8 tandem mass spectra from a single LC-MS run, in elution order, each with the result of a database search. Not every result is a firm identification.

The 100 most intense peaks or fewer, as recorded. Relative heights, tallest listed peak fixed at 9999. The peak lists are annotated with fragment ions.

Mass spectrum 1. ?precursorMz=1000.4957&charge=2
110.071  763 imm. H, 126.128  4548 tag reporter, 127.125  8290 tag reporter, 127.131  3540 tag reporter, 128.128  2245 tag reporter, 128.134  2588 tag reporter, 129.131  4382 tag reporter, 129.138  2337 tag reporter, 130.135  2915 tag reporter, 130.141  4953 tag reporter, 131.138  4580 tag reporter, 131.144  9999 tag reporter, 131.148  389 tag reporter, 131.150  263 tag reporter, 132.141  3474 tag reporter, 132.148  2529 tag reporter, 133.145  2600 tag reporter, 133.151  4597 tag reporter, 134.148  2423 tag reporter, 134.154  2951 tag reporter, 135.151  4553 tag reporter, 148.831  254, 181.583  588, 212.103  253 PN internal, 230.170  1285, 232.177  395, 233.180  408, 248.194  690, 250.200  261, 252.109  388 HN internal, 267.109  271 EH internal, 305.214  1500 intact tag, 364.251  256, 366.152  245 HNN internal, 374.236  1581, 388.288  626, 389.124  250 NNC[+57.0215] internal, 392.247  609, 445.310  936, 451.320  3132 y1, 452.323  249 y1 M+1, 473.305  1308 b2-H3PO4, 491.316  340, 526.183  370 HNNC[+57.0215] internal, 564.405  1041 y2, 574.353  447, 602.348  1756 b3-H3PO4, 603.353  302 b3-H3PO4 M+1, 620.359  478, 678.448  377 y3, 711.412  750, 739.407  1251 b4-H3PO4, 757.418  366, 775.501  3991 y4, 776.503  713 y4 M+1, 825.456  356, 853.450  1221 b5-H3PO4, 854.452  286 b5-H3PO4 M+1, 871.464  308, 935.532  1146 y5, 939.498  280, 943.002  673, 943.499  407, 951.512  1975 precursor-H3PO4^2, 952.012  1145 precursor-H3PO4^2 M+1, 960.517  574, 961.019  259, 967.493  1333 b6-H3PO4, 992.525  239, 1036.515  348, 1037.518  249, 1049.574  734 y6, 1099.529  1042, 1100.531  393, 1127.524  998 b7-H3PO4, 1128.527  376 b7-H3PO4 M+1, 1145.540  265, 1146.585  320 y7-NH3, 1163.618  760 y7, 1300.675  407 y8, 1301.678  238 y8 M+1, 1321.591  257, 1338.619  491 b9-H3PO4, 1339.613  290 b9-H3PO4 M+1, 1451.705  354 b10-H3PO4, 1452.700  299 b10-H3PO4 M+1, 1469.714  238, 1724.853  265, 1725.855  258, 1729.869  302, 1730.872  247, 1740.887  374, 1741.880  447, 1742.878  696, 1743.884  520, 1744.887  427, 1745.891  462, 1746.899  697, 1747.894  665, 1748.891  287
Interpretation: [+304.2071]-S[+79.9663]VEHNNC[+57.0215]PNLK[+304.2071] (confident)

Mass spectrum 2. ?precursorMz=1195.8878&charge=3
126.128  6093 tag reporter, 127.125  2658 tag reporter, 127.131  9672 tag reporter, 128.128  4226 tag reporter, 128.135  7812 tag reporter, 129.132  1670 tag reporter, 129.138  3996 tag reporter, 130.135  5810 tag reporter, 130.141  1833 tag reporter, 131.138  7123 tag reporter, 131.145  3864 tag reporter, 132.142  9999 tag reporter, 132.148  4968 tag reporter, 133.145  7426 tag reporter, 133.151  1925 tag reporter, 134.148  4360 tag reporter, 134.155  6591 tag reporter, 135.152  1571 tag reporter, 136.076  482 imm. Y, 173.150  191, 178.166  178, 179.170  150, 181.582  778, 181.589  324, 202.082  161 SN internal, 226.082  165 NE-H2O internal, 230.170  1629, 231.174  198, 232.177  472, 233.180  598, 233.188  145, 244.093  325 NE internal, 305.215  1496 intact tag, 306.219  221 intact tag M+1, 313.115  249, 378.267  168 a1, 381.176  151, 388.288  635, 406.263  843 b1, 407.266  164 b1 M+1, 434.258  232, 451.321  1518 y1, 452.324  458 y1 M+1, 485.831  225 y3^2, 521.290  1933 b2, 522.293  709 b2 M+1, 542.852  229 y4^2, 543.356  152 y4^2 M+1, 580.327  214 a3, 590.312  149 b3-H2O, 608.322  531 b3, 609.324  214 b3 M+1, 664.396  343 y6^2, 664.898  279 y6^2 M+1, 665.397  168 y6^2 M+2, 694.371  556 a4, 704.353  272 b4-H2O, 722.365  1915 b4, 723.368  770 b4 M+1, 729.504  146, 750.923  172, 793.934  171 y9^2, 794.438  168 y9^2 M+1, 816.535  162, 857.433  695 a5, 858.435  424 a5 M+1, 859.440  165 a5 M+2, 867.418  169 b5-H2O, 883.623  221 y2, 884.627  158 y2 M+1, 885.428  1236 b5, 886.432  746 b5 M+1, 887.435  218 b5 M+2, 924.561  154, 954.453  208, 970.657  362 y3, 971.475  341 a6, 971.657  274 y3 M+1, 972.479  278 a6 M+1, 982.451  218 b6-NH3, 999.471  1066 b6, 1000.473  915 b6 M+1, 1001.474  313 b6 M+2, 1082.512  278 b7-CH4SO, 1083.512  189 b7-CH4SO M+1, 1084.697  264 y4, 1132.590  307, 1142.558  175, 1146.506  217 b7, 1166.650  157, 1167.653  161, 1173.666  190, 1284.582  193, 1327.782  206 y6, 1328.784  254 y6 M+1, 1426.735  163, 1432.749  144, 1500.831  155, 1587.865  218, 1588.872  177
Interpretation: [+304.2071]-TDSNYNM[+15.9949]SNENES[+79.9663]ISGDNENSK[+304.2071]K[+304.2071] (likely); or [+304.2071]-TDSNYNM[+15.9949]S[+79.9663]NENESISGDNENSK[+304.2071]K[+304.2071] (unlikely); or [+304.2071]-TDSNYNM[+15.9949]SNENESIS[+79.9663]GDNENSK[+304.2071]K[+304.2071] (unlikely)
Same sequence; the site is what is uncertain.

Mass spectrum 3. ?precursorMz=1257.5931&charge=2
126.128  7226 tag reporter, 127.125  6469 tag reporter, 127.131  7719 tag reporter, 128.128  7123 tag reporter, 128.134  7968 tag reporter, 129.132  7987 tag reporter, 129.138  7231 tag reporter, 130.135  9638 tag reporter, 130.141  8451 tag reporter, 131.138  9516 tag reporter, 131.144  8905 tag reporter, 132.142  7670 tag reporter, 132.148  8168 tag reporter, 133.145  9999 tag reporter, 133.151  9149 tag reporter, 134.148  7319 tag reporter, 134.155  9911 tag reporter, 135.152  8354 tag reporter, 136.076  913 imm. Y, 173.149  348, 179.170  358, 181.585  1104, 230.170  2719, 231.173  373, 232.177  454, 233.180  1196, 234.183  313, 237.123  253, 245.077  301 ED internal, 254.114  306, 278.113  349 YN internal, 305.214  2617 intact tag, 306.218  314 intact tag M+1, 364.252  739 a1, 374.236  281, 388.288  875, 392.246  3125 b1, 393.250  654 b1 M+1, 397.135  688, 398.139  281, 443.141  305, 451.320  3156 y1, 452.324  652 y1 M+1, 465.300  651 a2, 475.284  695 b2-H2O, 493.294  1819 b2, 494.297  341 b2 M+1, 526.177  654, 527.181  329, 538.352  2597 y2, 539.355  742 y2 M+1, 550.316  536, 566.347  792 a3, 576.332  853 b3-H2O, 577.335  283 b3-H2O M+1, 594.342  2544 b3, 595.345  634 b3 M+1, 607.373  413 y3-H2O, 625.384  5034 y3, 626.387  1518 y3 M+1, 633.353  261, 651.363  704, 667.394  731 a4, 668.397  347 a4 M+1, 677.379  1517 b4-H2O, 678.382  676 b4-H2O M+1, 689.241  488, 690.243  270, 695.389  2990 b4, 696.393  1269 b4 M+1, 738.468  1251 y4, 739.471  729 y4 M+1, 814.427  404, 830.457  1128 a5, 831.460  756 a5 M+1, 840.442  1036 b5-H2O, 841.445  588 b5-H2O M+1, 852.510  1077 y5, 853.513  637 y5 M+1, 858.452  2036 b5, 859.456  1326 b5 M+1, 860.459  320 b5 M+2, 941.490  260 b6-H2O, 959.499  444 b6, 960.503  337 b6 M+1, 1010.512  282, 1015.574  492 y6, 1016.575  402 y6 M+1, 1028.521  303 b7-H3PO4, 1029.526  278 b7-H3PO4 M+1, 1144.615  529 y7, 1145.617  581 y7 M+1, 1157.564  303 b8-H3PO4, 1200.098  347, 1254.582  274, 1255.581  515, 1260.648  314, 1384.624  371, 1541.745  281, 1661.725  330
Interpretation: [+304.2071]-STTTYTS[+79.9663]EDEYNISSK[+304.2071] (confident)

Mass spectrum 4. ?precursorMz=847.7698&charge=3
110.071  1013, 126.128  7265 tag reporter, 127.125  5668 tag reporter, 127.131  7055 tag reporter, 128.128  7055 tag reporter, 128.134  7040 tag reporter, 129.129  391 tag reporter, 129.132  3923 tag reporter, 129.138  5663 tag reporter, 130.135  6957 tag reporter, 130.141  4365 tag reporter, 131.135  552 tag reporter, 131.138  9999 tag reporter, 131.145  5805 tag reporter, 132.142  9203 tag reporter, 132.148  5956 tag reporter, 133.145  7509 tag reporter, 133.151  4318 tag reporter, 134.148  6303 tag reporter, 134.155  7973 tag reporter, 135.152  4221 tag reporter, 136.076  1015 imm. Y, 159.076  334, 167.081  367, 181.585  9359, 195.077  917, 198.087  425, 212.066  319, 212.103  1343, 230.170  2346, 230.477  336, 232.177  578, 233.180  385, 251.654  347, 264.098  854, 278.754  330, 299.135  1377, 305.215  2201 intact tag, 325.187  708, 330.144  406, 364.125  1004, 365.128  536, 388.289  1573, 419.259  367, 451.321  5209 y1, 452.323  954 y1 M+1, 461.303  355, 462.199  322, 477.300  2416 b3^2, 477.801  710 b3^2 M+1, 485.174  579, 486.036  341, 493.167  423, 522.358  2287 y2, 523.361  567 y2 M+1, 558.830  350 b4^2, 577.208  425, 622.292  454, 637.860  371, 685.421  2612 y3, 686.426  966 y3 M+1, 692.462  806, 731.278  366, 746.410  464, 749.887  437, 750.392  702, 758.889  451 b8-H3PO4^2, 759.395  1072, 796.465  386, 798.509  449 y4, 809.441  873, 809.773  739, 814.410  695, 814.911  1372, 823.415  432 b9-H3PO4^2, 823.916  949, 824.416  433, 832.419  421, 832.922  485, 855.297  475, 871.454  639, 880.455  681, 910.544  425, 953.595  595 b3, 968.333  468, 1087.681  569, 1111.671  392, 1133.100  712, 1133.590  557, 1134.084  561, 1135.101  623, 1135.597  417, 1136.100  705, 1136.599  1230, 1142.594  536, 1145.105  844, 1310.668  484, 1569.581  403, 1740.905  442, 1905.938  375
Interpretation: [+304.2071]-K[+304.2071]TDYSS[+79.9663]EDEIYAK[+304.2071] (possible); or [+304.2071]-K[+304.2071]TDYS[+79.9663]SEDEIYAK[+304.2071] (possible)
Same sequence; the site is what is uncertain.

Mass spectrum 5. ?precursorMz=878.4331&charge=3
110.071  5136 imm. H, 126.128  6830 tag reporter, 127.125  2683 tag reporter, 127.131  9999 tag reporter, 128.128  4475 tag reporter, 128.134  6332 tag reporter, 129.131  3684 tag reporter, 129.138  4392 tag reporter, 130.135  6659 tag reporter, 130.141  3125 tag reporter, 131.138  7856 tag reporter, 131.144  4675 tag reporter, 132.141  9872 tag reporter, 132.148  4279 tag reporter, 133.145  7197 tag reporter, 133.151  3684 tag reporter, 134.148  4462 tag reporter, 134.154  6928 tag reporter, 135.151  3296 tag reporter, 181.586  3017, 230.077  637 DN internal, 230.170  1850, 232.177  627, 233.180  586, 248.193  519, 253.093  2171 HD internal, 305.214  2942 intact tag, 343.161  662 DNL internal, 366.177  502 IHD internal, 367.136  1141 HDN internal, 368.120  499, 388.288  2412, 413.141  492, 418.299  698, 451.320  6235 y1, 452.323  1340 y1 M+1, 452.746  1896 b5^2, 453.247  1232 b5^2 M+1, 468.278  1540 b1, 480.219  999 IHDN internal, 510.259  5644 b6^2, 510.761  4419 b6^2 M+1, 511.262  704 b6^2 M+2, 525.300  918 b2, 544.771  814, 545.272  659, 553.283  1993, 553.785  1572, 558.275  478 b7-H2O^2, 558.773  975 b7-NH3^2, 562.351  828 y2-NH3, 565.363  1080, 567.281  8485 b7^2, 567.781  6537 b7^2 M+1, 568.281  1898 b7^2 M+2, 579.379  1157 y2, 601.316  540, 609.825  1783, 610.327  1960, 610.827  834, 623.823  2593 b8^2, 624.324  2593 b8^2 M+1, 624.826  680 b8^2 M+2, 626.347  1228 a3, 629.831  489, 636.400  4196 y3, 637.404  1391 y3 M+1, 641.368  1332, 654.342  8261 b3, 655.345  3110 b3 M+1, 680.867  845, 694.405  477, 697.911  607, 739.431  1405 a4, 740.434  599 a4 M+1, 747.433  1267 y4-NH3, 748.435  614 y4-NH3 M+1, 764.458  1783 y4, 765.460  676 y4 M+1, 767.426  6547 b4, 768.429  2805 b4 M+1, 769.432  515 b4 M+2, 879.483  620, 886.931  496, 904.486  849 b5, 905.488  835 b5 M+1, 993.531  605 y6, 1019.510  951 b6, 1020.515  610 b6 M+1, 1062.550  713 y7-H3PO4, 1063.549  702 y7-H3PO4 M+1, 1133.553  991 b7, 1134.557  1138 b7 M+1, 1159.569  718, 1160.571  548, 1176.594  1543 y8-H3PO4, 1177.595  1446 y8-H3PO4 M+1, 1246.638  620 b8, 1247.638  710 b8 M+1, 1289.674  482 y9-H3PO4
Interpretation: [+304.2071]-YGEIHDNLLNS[+79.9663]NDQGQK[+304.2071] (confident)

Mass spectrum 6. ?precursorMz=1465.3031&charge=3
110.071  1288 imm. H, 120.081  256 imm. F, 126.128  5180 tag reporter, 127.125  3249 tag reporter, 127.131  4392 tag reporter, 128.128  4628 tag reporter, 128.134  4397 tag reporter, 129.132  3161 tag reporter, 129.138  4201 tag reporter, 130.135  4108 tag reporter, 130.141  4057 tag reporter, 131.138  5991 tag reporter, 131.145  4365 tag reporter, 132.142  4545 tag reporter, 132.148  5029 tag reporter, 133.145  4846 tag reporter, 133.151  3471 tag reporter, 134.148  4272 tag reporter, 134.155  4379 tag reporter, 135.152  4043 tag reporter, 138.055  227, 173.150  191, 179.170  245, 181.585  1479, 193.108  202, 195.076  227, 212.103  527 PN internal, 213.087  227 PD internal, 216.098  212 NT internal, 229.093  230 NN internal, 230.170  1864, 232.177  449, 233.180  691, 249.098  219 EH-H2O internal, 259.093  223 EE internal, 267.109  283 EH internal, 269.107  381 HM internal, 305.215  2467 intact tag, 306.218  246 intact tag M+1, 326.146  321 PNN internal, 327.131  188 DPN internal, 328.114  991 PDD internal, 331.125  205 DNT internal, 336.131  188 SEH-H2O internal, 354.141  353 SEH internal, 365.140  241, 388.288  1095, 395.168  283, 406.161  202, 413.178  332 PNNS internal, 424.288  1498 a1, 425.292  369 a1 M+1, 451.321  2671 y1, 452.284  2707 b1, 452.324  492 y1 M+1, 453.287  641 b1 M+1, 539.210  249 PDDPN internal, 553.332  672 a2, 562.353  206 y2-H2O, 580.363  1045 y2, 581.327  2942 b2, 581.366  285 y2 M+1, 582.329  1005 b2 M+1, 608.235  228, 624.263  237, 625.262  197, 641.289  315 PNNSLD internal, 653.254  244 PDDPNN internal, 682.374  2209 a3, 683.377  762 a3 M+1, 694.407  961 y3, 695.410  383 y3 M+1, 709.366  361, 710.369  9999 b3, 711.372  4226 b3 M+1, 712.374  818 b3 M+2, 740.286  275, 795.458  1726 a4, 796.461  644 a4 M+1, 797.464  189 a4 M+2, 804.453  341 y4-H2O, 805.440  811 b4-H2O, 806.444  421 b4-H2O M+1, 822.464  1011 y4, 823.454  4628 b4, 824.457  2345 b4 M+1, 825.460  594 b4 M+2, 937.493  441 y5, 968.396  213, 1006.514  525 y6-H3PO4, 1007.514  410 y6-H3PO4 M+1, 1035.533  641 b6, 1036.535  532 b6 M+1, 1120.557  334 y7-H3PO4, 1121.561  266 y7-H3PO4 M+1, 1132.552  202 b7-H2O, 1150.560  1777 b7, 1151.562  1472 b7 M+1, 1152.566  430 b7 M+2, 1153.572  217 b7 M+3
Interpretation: [+304.2071]-FEEIPDDPNNSLDNTENSEHMNTNNNS[+79.9663]DQNEK[+304.2071] (confident)

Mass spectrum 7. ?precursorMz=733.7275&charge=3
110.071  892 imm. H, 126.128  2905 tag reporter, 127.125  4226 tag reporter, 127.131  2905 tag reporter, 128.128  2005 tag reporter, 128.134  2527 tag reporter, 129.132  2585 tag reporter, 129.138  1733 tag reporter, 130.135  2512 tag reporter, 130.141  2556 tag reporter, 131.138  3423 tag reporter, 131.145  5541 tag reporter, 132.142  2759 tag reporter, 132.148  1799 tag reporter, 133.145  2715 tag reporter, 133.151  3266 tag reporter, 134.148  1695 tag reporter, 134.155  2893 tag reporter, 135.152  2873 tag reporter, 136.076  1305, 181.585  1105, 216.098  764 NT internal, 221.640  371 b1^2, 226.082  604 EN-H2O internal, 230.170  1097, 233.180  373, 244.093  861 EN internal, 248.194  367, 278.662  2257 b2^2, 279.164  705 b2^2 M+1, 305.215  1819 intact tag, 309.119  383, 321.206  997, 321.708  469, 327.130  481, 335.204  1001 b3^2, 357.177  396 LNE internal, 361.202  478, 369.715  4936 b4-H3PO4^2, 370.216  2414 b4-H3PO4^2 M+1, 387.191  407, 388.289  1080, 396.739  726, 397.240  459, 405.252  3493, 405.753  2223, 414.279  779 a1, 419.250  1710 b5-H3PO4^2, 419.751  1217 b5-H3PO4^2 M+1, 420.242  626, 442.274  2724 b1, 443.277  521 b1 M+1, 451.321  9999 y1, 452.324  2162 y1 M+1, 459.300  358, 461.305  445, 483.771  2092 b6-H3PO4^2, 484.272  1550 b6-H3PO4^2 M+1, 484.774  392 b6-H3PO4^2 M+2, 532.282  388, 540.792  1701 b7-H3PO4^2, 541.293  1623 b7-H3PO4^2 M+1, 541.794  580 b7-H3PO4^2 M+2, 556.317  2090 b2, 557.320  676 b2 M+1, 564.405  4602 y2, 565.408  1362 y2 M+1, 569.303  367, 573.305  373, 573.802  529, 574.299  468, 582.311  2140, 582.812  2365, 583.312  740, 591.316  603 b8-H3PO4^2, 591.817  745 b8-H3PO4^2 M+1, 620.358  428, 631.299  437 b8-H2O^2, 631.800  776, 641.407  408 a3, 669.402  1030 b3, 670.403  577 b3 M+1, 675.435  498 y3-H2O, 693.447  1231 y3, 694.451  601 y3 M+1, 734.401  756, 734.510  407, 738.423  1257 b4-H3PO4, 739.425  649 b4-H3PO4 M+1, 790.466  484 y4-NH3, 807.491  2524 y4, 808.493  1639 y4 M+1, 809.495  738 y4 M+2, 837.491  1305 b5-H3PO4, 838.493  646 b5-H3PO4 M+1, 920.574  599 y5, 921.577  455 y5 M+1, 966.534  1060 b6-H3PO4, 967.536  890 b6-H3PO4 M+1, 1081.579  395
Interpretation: [+304.2071]-HNIS[+79.9663]VENTLNEIK[+304.2071] (confident)

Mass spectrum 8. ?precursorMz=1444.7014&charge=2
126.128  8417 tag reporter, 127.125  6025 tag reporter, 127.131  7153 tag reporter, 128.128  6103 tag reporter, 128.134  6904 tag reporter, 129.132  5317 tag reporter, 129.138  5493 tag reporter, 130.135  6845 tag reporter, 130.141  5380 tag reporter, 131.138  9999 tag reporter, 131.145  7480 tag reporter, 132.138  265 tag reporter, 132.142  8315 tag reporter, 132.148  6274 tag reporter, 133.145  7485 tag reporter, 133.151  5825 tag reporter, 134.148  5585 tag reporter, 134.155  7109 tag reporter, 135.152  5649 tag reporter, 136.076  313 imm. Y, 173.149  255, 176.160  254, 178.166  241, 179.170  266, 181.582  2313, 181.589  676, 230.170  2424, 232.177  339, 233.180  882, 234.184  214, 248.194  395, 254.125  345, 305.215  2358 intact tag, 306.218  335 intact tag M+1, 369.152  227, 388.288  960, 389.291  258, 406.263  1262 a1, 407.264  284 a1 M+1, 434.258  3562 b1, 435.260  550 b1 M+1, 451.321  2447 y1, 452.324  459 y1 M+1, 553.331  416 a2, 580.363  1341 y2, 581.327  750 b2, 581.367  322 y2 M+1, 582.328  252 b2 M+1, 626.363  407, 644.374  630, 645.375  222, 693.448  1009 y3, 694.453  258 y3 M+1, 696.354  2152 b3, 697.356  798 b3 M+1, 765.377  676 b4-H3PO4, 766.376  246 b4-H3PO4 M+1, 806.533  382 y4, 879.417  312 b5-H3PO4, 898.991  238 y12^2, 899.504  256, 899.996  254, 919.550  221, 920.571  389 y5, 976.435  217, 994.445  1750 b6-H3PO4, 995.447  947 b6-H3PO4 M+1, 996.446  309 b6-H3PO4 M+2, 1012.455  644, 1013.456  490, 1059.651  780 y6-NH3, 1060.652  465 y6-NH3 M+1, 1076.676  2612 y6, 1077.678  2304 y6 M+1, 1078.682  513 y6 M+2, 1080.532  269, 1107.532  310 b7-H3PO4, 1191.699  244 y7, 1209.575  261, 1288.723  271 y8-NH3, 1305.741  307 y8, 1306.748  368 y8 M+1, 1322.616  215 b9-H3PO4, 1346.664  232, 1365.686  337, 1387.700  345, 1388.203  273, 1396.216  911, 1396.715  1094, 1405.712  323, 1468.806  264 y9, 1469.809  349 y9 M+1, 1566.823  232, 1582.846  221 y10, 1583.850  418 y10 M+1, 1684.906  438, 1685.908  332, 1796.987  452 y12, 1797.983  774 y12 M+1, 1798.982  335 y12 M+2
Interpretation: [+304.2071]-EFDS[+79.9663]NDITNYNDRNIIEK[+304.2071] (confident)

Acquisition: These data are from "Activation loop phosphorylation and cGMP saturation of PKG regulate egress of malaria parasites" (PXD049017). Derived from Plasmodium falciparum 3D7. Conditions of this sample: strain: 3D7; material: schizonts; treatment: compound 2 for 2 h then washout for 15 min; extract: phosphopeptides (SMOAC TiO2 and Fe-NTA), high pH reversed-phase fraction; tmt mix: PKG-GFP control, pkg T695A and pkg T695E lines (rapamycin treated), 3 biological x 2 technical replicates; fraction: 4. Enzyme used for proteolysis: trypsin. For these measurements the instrument was Orbitrap Eclipse and fragmentation was done by HCD.